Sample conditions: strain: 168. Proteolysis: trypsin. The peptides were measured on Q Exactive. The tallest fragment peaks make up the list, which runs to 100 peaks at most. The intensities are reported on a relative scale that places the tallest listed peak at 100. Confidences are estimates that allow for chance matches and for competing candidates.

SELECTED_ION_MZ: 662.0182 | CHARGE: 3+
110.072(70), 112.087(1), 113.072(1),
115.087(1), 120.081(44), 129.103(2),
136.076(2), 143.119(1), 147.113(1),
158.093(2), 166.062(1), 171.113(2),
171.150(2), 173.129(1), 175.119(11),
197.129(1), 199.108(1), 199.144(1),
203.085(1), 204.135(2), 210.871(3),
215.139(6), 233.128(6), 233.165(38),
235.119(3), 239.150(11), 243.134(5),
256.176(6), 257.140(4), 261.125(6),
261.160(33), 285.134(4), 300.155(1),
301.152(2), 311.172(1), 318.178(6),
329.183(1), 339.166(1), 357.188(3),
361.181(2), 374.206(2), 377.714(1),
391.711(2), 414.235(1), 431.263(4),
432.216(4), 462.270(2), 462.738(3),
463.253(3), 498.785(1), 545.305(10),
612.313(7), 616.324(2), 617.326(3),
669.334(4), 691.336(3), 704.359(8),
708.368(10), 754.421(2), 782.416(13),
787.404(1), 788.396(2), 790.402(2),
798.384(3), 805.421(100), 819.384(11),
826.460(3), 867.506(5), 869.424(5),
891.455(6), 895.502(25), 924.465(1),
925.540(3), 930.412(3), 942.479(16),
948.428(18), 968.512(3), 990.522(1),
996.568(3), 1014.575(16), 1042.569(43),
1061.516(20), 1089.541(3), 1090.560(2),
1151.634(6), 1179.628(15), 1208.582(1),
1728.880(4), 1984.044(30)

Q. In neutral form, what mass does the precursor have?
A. 1983.033 Da; that is (m/z − 1.00728) times 3.

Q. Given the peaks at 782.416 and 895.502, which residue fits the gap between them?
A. The residue mass of leucine or isoleucine (L/I) is 113.084, which matches the gap of 113.086.

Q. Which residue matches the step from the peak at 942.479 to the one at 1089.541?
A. Peak-to-peak difference 147.062; matches phenylalanine (F), residue mass 147.068.

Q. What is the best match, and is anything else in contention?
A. VRPGSDGLLFHPYLAGER
P(correct): 99%
Next best: none in contention

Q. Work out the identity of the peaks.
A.
* 110.07 = imm(H)
* 112.09 = imm(R-17)
* 120.08 = b2-17(2+)
* 136.08 = imm(Y)
* 143.12 = int GL-28
* 158.09 = y1-17
* 171.11 = int GL
* 175.12 = y1
* 233.13 = int PY-28
* 233.17 = int LF-28
* 235.12 = int HP
* 239.15 = b2-17
* 256.18 = b2
* 257.14 = int FH-28
* 261.13 = int PY
* 261.16 = int LF
* 285.13 = int FH
* 361.18 = y3
* 374.21 = int PYL
* 391.71 = b8(2+)
* 431.26 = int GLLF
* 432.22 = y4
* 462.74 = y8-18(2+)
* 545.31 = y5
* 612.31 = b6
* 669.33 = b7
* 691.34 = y6-17
* 708.37 = y6
* 754.42 = a8
* 782.42 = b8
* 787.40 = y7-18
* 788.40 = y7-17
* 805.42 = y7
* 867.51 = a9
* 895.50 = b9
* 924.47 = y8-18
* 942.48 = y8
* 1014.58 = a10
* 1042.57 = b10
* 1089.54 = y9
* 1151.63 = a11
* 1179.63 = b11
* 1728.88 = y16
* 1984.04 = p

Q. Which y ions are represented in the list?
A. y1, y3, y4, y5, y6, y7, y8, y9 and y16.

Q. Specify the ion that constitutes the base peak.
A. Ion y7 is the peak at m/z 805.421: the last 7 residues (PYLAGER), charge 1+.

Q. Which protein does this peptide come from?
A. Gluconokinase (gntK, P12011), residues 336 to 353.

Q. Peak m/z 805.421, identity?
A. Peak m/z 805.421 -> y7: the last 7 residues (PYLAGER), charge 1+.